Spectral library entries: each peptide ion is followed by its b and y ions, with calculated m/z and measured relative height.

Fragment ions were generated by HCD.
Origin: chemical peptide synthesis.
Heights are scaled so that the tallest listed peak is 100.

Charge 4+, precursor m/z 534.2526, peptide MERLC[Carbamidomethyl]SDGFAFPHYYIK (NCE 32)
    147.113: 54 (y1)
    260.197: 12 (y2)
    261.090: 5 (b2)
    274.150: 9 (y6+++)
    345.657: 8 (b5++)
    362.195: 14 (y5++)
    410.721: 59 (y6++)
    417.191: 10 (b3)
    423.260: 10 (y3)
    446.686: 7 (b7++)
    484.255: 23 (y7++)
    519.774: 19 (y8++)
    530.276: 16 (b4)
    586.324: 23 (y4)
    593.308: 6 (y9++)
    621.819: 18 (y10++)
    625.307: 10 (y15+++)
    668.321: 25 (y16+++)
    690.306: 10 (b5)
    722.848: 6 (y12++)
    723.382: 24 (y5)
    777.338: 4 (b6)
    820.435: 100 (y6)
    856.371: 4 (b14++)
    892.365: 4 (b7)
    949.387: 8 (b8)
    967.504: 20 (y7)
    1038.541: 15 (y8)
    1167.492: 4 (b10)

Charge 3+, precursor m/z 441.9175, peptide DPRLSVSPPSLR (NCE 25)
    175.119: 6 (y1)
    236.648: 5 (y4++)
    285.174: 100 (y5++)
    288.203: 1 (y2)
    328.690: 15 (y6++)
    334.690: 3 (b6++)
    375.235: 4 (y3)
    378.206: 15 (b7++)
    426.732: 2 (b8++)
    472.288: 90 (y4)
    482.272: 2 (b4)
    556.333: 1 (y10++)
    569.341: 74 (y5)
    656.373: 20 (y6)
    668.373: 25 (b6)
    755.405: 24 (b7)

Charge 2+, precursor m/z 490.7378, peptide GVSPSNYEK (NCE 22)
    147.113: 1 (y1)
    157.097: 29 (b2)
    244.129: 20 (b3)
    276.155: 1 (y2)
    320.650: 1 (y5++)
    341.182: 1 (b4)
    369.177: 27 (y6++)
    412.693: 100 (y7++)
    428.214: 1 (b5)
    439.219: 1 (y3)
    462.227: 1 (y8++)
    542.257: 1 (b6)
    553.262: 1 (y4)
    640.294: 3 (y5)
    705.320: 1 (b7)
    737.346: 32 (y6)
    824.378: 39 (y7)
    834.363: 1 (b8)

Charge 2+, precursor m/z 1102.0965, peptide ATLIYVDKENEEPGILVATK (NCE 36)
    147.113: 34 (y1)
    173.092: 27 (b2)
    248.160: 63 (y2)
    286.176: 60 (b3)
    319.198: 82 (y3)
    399.260: 73 (b4)
    418.266: 47 (y4)
    531.350: 43 (y5)
    562.324: 23 (b5)
    661.392: 7 (b6)
    798.508: 100 (y8)
    927.551: 11 (y9)
    1033.556: 14 (b9)
    1147.599: 6 (b10)
    1170.636: 11 (y11)
    1276.642: 12 (b11)
    1299.679: 12 (y12)
    1405.685: 18 (b12)
    1542.801: 15 (y14)
    1559.759: 8 (b14)
    1641.869: 7 (y15)

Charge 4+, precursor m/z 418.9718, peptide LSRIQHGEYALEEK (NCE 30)
    147.113: 43 (y1)
    201.123: 14 (b2)
    276.155: 23 (y2)
    368.217: 9 (b6++)
    396.727: 25 (b7++)
    405.198: 28 (y3)
    461.249: 100 (b8++)
    518.282: 35 (y4)
    520.599: 19 (y13+++)
    542.780: 49 (b9++)
    578.299: 32 (b10++)
    735.426: 10 (b6)

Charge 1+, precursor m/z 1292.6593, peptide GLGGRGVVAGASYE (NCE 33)
    171.113: 10 (b2)
    228.134: 8 (b3)
    441.257: 100 (b5)
    498.278: 12 (b6)
    597.251: 11 (y6)
    597.347: 24 (b7)
    696.415: 14 (b8)
    767.452: 19 (b9)
    824.474: 12 (b10)
    895.511: 17 (b11)
    982.543: 11 (b12)
    1122.554: 17 (y12)
    1145.606: 43 (b13)

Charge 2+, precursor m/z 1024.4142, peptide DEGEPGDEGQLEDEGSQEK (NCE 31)
    147.113: 10 (y1)
    245.077: 20 (b2)
    276.155: 11 (y2)
    404.214: 11 (y3)
    431.141: 8 (b4)
    491.246: 15 (y4)
    548.267: 36 (y5)
    677.310: 41 (y6)
    700.242: 7 (b7)
    792.337: 57 (y7)
    809.347: 100 (y15++)
    902.379: 7 (y17++)
    921.380: 65 (y8)
    1034.464: 49 (y9)
    1127.449: 8 (b11)
    1162.522: 14 (y10)
    1219.544: 48 (y11)
    1256.491: 7 (b12)
    1348.586: 27 (y12)
    1463.613: 14 (y13)
    1520.635: 10 (y14)
    1617.688: 14 (y15)

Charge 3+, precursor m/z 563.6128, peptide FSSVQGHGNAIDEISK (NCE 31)
    147.113: 19 (y1)
    234.145: 28 (y2)
    235.108: 28 (b2)
    347.229: 7 (y3)
    476.271: 10 (y4)
    542.275: 13 (y10++)
    591.298: 14 (y5)
    634.815: 30 (y12++)
    684.349: 20 (y13++)
    704.383: 5 (y6)
    727.865: 100 (y14++)
    771.381: 87 (y15++)
    775.420: 6 (y7)
    889.463: 6 (y8)
    946.484: 16 (y9)
    1140.564: 10 (y11)

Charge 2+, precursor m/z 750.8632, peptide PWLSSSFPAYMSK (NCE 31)
    147.113: 4 (y1)
    234.145: 10 (y2)
    284.139: 100 (b2)
    365.185: 11 (y3)
    397.223: 17 (b3)
    484.255: 5 (b4)
    528.249: 12 (y4)
    599.286: 2 (y5)
    658.320: 1 (b6)
    696.339: 56 (y6)
    702.337: 1 (y12++)
    805.388: 2 (b7)
    843.407: 12 (y7)
    930.439: 11 (y8)
    973.478: 3 (b9)
    1017.471: 17 (y9)
    1104.503: 51 (y10)
    1136.541: 1 (b10)
    1217.587: 46 (y11)
    1403.666: 9 (y12)

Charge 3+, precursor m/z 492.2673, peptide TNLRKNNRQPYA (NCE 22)
    216.098: 38 (b2)
    253.118: 6 (y2)
    350.171: 29 (y3)
    364.214: 12 (b6++)
    421.236: 8 (b7++)
    499.286: 22 (b8++)
    563.315: 78 (b9++)
    573.810: 19 (y9++)
    611.842: 10 (b10++)
    630.352: 100 (y10++)
    634.331: 6 (y5)
    687.373: 41 (y11++)
    693.373: 99 (b11++)
    748.374: 11 (y6)

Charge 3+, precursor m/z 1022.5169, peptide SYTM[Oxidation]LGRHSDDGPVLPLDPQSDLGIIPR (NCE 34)
    175.119: 4 (y1)
    251.103: 7 (b2)
    272.172: 18 (y2)
    352.150: 5 (b3)
    385.256: 9 (y3)
    481.729: 1 (b8++)
    498.340: 2 (y4)
    499.186: 2 (b4)
    525.245: 1 (b9++)
    548.311: 7 (y10++)
    555.361: 9 (y5)
    582.759: 4 (b10++)
    612.270: 1 (b5)
    640.272: 10 (b11++)
    668.445: 32 (y6)
    668.783: 40 (b12++)
    669.291: 34 (b6)
    710.893: 6 (y13++)
    717.309: 32 (b13++)
    766.844: 23 (b14++)
    783.472: 4 (y7)
    823.386: 6 (b15++)
    825.392: 4 (b7)
    870.504: 12 (y8)
    962.451: 2 (b8)
    998.563: 5 (y9)
    1034.494: 2 (b19++)
    1095.616: 100 (y10)
    1164.510: 3 (b10)
    1210.643: 12 (y11)
    1279.537: 6 (b11)
    1323.727: 5 (y12)
    1336.559: 5 (b12)
    1420.779: 39 (y13)
    1532.680: 2 (b14)
    1645.764: 3 (b15)

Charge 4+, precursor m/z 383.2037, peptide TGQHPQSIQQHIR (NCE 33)
    159.076: 14 (b2)
    175.119: 69 (y1)
    213.135: 7 (y3++)
    288.203: 30 (y2)
    369.540: 28 (y9+++)
    415.227: 29 (y10+++)
    425.262: 51 (y3)
    441.251: 15 (y7++)
    452.565: 11 (b12+++)
    476.920: 54 (y12+++)
    505.281: 10 (y8++)
    553.320: 56 (y4)
    553.807: 100 (y9++)
    681.379: 54 (y5)
    794.463: 15 (y6)
    881.495: 36 (y7)
    1009.554: 11 (y8)

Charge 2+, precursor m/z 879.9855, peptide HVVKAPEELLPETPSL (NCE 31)
    110.071: 7 (imm H)
    219.134: 11 (y2)
    237.135: 20 (b2)
    316.187: 100 (y3)
    336.203: 7 (b3)
    417.234: 23 (y4)
    464.298: 4 (b4)
    502.282: 4 (b9++)
    535.335: 11 (b5)
    558.824: 7 (b10++)
    643.330: 48 (y6)
    722.396: 2 (b13++)
    756.414: 5 (y7)
    890.473: 3 (b8)
    1003.557: 9 (b9)
    1116.641: 40 (b10)
    1342.737: 2 (b12)
    1443.784: 3 (b13)